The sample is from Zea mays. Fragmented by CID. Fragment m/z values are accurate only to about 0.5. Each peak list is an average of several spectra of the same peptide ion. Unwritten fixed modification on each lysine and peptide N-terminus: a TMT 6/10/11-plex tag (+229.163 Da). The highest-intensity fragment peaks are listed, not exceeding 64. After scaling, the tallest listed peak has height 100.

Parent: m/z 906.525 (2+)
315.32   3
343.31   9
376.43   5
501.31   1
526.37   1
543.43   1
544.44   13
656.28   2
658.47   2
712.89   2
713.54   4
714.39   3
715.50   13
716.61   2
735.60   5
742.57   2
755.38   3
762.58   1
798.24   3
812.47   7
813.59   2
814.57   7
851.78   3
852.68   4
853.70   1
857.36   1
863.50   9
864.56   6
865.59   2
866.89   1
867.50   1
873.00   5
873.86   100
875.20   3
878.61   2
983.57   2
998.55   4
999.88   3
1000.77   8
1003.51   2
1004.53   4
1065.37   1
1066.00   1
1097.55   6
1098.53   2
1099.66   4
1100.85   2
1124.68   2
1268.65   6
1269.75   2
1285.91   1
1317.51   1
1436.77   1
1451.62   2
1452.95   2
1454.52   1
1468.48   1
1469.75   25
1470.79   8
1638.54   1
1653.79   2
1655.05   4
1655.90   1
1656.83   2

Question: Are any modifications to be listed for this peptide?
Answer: No.

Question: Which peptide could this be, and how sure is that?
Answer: IPSGEVWVGNPAK
Match probability: 0.99
Other candidates: none

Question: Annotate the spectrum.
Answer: 315.32 -> a1 | 343.31 -> b1 | 376.43 -> y1 | 544.44 -> y3 | 658.47 -> y4 | 713.54 -> b5 | 714.39 -> b5 13C | 715.50 -> y5 | 716.61 -> y5 13C | 735.60 -> y12²⁺ | 812.47 -> b6 | 813.59 -> b6 13C | 814.57 -> y6 | 998.55 -> b7 | 1000.77 -> y7 | 1097.55 -> b8 | 1098.53 -> b8 13C | 1099.66 -> y8 | 1100.85 -> y8 13C | 1469.75 -> y12 | 1470.79 -> y12 13C

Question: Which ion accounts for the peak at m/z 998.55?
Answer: It is b7 at m/z 998.55: the first 7 residues (IPSGEVW), charge 1+.

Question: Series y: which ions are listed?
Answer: y1, y3, y4, y5, y6, y7, y8 and y12.

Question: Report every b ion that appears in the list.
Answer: b1, b5, b6, b7 and b8.